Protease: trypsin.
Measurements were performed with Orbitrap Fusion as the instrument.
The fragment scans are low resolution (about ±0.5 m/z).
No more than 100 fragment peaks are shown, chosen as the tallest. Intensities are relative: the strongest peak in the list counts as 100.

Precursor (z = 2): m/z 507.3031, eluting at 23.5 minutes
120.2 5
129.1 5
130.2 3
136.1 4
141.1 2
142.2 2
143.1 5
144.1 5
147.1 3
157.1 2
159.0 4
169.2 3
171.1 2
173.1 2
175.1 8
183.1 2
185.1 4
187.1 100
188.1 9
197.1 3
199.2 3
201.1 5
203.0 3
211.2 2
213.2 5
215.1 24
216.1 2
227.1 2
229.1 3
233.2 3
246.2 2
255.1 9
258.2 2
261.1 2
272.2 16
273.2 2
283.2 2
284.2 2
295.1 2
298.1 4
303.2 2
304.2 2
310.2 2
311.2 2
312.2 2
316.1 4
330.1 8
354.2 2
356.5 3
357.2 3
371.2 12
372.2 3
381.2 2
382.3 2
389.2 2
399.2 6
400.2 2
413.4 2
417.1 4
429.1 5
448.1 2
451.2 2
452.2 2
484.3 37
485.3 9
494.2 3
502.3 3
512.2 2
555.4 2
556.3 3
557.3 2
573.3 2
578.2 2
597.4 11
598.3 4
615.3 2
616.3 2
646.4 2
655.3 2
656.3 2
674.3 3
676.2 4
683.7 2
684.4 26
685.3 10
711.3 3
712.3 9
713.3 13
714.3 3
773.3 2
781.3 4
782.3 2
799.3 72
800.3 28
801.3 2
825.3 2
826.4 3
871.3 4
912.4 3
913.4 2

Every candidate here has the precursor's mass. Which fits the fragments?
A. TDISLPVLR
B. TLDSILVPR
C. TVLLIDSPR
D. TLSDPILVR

B - TLDSILVPR. Ion types: b and y; matched: 8 for A, 12 for B, 5 for C and 9 for D.

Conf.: near certain, 99%
Fragment assignments: [(187.1, "a2"), (799.3, "y7"), (484.3, "y4"), (800.3, "y7 M+1"), (684.4, "y6"), (215.1, "b2"), (272.2, "y2"), (371.2, "y3"), (597.4, "y5"), (685.3, "y6 M+1"), (255.1, "y2-NH3"), (485.3, "y4 M+1"), (175.1, "y1"), (330.1, "b3"), (399.2, "b4-H2O"), (417.1, "b4"), (598.3, "y5 M+1"), (372.2, "y3 M+1"), (197.1, "b2-H2O"), (502.3, "a5"), (157.1, "y1-H2O"), (312.2, "b3-H2O"), (354.2, "y3-NH3"), (512.2, "b5-H2O"), (400.2, "b4-H2O M+1")]